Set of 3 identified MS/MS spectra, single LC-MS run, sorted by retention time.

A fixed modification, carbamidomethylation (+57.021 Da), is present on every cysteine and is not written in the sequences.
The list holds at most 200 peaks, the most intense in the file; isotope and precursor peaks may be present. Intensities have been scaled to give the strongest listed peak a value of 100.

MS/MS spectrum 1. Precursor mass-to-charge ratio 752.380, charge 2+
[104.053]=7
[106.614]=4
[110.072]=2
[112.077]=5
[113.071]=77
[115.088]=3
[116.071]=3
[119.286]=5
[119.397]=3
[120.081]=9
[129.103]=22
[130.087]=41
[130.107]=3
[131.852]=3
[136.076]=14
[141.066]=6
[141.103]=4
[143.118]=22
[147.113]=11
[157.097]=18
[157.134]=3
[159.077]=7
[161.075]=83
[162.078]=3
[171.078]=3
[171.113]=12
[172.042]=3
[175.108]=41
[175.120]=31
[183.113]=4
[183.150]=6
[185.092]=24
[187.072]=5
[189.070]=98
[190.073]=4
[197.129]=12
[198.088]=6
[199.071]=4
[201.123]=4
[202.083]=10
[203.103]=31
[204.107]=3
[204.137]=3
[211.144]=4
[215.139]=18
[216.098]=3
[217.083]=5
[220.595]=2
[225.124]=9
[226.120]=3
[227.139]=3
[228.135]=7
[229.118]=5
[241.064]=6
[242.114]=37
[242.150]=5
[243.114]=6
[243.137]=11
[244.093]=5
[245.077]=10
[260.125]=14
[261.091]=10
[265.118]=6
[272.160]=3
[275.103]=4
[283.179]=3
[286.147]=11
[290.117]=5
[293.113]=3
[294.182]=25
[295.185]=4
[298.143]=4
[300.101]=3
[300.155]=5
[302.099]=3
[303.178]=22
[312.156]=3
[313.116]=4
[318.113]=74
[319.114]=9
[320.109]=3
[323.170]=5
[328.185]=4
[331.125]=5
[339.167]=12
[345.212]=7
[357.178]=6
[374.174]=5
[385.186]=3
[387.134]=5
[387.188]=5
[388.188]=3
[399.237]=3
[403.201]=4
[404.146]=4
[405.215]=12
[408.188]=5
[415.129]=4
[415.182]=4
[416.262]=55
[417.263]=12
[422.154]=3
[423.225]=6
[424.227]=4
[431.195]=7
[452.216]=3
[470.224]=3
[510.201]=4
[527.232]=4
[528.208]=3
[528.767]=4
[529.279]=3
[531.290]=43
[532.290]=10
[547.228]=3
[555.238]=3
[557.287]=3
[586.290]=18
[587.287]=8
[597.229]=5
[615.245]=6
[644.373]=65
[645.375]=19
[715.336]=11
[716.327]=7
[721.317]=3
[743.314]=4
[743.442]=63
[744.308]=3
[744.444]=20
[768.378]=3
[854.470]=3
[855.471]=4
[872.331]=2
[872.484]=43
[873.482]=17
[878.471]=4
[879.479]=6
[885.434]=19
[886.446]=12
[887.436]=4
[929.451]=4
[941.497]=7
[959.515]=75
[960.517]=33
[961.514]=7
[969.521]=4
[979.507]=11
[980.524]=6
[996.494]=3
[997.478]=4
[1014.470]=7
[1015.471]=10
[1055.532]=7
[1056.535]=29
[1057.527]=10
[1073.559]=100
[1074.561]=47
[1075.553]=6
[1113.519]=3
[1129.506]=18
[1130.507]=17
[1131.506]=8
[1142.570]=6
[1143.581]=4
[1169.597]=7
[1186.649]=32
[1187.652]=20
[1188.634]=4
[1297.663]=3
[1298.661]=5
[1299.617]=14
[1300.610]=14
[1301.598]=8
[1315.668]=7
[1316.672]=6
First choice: GMELNSEVLDIQR, probability 99%
Chemical formula: C62H106N18O23S
Marked peaks: {"175.120": "y1", "303.178": "y2", "416.262": "y3", "531.290": "y4", "644.373": "y5", "743.442": "y6", "872.484": "y7", "959.515": "y8", "1073.559": "y9", "1186.649": "y10", "189.070": "b2", "318.113": "b3", "431.195": "b4", "399.237": "y3-NH3", "854.470": "y7-H2O", "1056.535": "y9-NH3", "528.767": "y9-NH3++", "1298.661": "y11-NH3", "300.101": "b3-H2O", "527.232": "b5-H2O", "528.208": "b5-NH3", "615.245": "b6-NH3", "161.075": "a2", "290.117": "a3", "403.201": "a4", "199.071": "int. SE-H2O", "201.123": "int. EV-CO", "202.083": "int. NS", "217.083": "int. SE", "228.135": "int. LN", "229.118": "int. EV", "242.150": "int. IQ", "261.091": "int. ME", "313.116": "int. NSE-H2O", "328.185": "int. VLD", "331.125": "int. NSE", "339.167": "int. ELN-H2O", "357.178": "int. ELN", "374.174": "int. MEL", "104.053": "imm M", "162.078": "a2 isotope", "190.073": "b2 isotope", "319.114": "b3 isotope", "417.263": "y3 isotope", "532.290": "y4 isotope", "645.375": "y5 isotope", "744.444": "y6 isotope", "873.482": "y7 isotope", "960.517": "y8 isotope", "961.514": "y8 2nd isotope", "1074.561": "y9 isotope", "1187.652": "y10 isotope"}

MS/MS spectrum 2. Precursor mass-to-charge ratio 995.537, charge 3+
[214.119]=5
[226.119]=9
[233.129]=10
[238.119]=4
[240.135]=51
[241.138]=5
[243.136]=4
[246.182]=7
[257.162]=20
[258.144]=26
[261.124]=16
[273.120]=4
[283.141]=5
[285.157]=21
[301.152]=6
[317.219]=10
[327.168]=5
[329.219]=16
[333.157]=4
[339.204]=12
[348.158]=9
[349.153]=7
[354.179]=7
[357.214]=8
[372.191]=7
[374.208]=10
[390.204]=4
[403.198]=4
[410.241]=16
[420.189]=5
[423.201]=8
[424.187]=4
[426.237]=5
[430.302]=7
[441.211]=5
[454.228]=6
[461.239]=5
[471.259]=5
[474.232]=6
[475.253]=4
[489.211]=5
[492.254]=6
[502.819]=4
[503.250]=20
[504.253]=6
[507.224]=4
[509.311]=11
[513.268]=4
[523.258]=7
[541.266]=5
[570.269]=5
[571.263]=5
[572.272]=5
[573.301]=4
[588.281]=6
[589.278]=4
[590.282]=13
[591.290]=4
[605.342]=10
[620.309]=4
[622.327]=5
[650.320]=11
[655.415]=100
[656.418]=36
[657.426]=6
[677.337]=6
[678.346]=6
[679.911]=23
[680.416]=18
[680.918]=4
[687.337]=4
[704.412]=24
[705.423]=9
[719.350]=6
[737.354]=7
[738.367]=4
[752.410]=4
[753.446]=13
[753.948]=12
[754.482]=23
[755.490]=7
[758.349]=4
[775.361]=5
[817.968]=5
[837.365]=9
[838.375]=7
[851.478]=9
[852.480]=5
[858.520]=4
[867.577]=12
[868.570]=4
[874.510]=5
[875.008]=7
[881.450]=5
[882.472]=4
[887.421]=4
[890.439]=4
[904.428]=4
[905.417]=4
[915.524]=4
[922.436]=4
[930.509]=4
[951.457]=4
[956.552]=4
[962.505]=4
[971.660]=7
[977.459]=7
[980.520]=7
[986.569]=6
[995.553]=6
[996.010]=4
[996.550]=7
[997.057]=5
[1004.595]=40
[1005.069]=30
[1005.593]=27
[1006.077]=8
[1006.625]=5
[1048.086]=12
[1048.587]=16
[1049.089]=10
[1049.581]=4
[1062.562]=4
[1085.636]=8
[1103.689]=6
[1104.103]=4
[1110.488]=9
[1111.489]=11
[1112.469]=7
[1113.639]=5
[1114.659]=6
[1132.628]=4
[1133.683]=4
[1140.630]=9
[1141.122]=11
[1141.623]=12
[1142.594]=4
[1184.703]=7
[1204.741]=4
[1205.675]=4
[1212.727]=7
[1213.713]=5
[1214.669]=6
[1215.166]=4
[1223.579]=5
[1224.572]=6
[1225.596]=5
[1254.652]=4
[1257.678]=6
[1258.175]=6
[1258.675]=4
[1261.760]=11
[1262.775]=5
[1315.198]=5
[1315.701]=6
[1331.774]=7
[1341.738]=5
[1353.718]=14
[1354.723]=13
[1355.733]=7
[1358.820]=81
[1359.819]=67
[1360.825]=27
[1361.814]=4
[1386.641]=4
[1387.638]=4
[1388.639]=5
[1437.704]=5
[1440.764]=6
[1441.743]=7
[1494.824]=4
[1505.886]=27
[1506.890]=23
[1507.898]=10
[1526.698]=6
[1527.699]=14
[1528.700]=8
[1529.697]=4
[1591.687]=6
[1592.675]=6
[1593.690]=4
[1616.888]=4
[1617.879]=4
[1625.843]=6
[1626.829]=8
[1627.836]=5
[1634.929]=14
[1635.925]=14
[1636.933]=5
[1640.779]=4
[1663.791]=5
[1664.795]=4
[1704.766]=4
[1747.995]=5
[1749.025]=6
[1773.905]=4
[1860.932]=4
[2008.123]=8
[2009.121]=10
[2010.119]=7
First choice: VSAVNSFGQSPYLEFPGTVHLVPQLAVK, probability 99%
Chemical formula: C139H214N34O39
Marked peaks: {"246.182": "y2", "317.219": "y3", "430.302": "y4", "655.415": "y6", "754.482": "y7", "867.577": "y8", "502.819": "y9++", "1103.689": "y10", "1204.741": "y11", "1261.760": "y12", "1358.820": "y13", "679.911": "y13++", "1505.886": "y14", "753.446": "y14++", "1634.929": "y15", "817.968": "y15++", "1747.995": "y16", "874.510": "y16++", "2008.123": "y18", "1048.086": "y19++", "1140.630": "y21++", "1257.678": "y23++", "258.144": "b3", "357.214": "b4", "471.259": "b5", "890.439": "b9", "977.459": "b10", "240.135": "b3-H2O", "339.204": "b4-H2O", "454.228": "b5-NH3", "541.266": "b6-NH3", "329.219": "a4", "214.119": "int. VN", "226.119": "int. PQ", "233.129": "int. PY-CO", "243.136": "int. LE", "261.124": "int. PY", "273.120": "int. GQS", "283.141": "int. VNS-H2O", "285.157": "int. AVN", "301.152": "int. VNS", "333.157": "int. FGQ", "348.158": "int. SPY", "349.153": "int. NSF", "372.191": "int. SAVN", "374.208": "int. PYL", "390.204": "int. LEF", "403.198": "int. FPGT", "410.241": "int. PQLA", "420.189": "int. SFGQ", "461.239": "int. SPYL", "492.254": "int. PGTVH", "503.250": "int. PYLE", "509.311": "int. PQLAV", "605.342": "int. PGTVHL", "650.320": "int. PYLEF", "241.138": "b3-H2O isotope", "504.253": "int. PYLE isotope", "656.418": "y6 isotope", "657.426": "y6 2nd isotope", "680.416": "y13++ isotope", "680.918": "y13++ 2nd isotope", "753.948": "y14++ isotope", "755.490": "y7 isotope", "875.008": "y16++ isotope", "1048.587": "y19++ isotope", "1049.089": "y19++ 2nd isotope", "1049.581": "y19++ 3rd isotope", "1141.122": "y21++ isotope", "1141.623": "y21++ 2nd isotope", "1258.175": "y23++ isotope", "1258.675": "y23++ 2nd isotope", "1359.819": "y13 isotope", "1360.825": "y13 2nd isotope", "1506.890": "y14 isotope", "1507.898": "y14 2nd isotope", "1635.925": "y15 isotope", "1636.933": "y15 2nd isotope", "2009.121": "y18 isotope", "2010.119": "y18 2nd isotope"}

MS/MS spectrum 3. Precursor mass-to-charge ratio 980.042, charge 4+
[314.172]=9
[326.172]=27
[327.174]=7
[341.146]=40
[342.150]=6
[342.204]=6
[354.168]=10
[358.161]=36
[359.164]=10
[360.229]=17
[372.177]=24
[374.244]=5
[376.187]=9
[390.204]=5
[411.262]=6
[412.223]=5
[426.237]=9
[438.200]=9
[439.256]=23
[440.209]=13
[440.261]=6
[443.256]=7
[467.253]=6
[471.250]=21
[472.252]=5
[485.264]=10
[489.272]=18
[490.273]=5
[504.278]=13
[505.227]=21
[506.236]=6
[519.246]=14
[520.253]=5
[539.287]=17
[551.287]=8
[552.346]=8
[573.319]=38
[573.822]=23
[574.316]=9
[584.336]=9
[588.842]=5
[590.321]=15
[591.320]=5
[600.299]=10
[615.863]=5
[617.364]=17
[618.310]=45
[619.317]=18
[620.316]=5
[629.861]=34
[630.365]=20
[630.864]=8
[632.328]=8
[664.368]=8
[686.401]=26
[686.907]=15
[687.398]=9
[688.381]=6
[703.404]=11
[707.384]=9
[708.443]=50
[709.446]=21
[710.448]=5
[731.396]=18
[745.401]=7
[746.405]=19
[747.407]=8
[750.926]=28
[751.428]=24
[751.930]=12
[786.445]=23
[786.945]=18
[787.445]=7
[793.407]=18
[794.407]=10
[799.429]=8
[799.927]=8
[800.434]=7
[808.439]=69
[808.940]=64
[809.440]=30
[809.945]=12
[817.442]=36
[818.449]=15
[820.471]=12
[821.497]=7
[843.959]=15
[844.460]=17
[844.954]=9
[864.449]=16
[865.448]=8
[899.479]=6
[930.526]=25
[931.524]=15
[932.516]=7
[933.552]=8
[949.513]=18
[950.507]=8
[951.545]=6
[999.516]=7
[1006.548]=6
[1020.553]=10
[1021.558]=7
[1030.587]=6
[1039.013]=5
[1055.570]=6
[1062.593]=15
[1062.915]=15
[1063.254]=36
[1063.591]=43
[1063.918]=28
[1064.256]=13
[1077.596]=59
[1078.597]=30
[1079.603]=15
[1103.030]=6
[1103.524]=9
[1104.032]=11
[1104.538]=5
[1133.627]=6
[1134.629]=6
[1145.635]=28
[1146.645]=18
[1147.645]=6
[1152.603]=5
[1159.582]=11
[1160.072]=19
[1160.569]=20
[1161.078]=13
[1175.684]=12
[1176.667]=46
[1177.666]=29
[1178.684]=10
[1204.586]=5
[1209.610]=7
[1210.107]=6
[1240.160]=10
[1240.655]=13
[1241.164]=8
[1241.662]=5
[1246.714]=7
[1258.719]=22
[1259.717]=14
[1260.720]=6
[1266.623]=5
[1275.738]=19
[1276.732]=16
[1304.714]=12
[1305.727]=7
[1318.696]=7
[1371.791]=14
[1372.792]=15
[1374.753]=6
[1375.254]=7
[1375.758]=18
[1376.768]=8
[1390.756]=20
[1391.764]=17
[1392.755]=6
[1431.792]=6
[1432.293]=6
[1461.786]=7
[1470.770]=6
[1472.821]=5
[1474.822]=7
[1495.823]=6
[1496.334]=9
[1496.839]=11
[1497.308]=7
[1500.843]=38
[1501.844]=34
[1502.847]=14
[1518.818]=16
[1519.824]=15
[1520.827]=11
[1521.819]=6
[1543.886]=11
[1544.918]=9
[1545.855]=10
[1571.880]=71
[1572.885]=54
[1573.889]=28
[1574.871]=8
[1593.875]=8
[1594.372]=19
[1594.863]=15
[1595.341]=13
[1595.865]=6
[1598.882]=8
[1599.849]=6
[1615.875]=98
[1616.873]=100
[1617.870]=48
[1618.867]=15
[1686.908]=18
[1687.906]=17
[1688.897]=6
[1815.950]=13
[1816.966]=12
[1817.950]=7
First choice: LFVEEIPVEIIRPPQDILEAPGADVVFLAELNKDK, probability 99%
Chemical formula: C181H290N42O54
Marked peaks: {"504.278": "y4", "617.364": "y5", "746.405": "y6", "817.442": "y7", "930.526": "y8", "1077.596": "y9", "1176.667": "y10", "1275.738": "y11", "1390.756": "y12", "1461.786": "y13", "1518.818": "y14", "1615.875": "y15", "808.439": "y15++", "1686.908": "y16", "843.959": "y16++", "1815.950": "y17", "1240.160": "y23++", "1374.753": "y25++", "1495.823": "y27++", "1593.875": "y29++", "360.229": "b3", "489.272": "b4", "618.310": "b5", "731.396": "b6", "799.429": "y7-H2O", "629.861": "y11-NH3++", "899.479": "y17-H2O++", "600.299": "b5-H2O", "590.321": "a5", "703.404": "a6", "314.172": "int. LEA", "326.172": "int. PVE", "341.146": "int. PQD", "342.204": "int. VEI", "354.168": "int. EEI-H2O", "358.161": "int. VEE", "372.177": "int. EEI", "376.187": "int. FVE", "438.200": "int. PPQD", "439.256": "int. EIPV", "505.227": "int. FVEE", "551.287": "int. PPQDI", "664.368": "int. PPQDIL", "708.443": "int. PVEIIR", "327.174": "int. PVE isotope", "342.150": "int. PQD isotope", "359.164": "int. VEE isotope", "440.261": "int. EIPV isotope", "490.273": "b4 isotope", "591.320": "a5 isotope", "619.317": "b5 isotope", "620.316": "b5 2nd isotope", "630.365": "y11-NH3++ isotope", "630.864": "y11-NH3++ 2nd isotope", "709.446": "int. PVEIIR isotope", "710.448": "int. PVEIIR 2nd isotope", "747.407": "y6 isotope", "800.434": "y7-H2O isotope", "808.940": "y15++ isotope", "809.440": "y15++ 2nd isotope", "809.945": "y15++ 3rd isotope", "818.449": "y7 isotope", "844.460": "y16++ isotope", "844.954": "y16++ 2nd isotope", "931.524": "y8 isotope", "1078.597": "y9 isotope", "1079.603": "y9 2nd isotope", "1177.666": "y10 isotope", "1240.655": "y23++ isotope", "1241.164": "y23++ 2nd isotope", "1241.662": "y23++ 3rd isotope", "1276.732": "y11 isotope", "1375.254": "y25++ isotope", "1375.758": "y25++ 2nd isotope", "1391.764": "y12 isotope", "1496.334": "y27++ isotope", "1496.839": "y27++ 2nd isotope", "1519.824": "y14 isotope", "1520.827": "y14 2nd isotope", "1521.819": "y14 3rd isotope", "1594.372": "y29++ isotope", "1594.863": "y29++ 2nd isotope", "1616.873": "y15 isotope", "1617.870": "y15 2nd isotope", "1618.867": "y15 3rd isotope", "1687.906": "y16 isotope", "1688.897": "y16 2nd isotope", "1816.966": "y17 isotope"}

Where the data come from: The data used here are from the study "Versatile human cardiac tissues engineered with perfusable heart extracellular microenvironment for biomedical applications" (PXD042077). The sample under study is from Sus scrofa domesticus. Decellularized porcine heart extracellular matrix (HEM) hydrogel, used as a scaffold for engineered human cardiac tissues, was profiled by bottom-up proteomics. The design tests reproducibility across production batches from one donor (A#1–A#3) and across different donor hearts (A, B, C). Recorded for this sample: material: decellularized heart extracellular matrix hydrogel. The digestion used trypsin. Spectra were acquired by HCD fragmentation; the instrument was Q Exactive HF.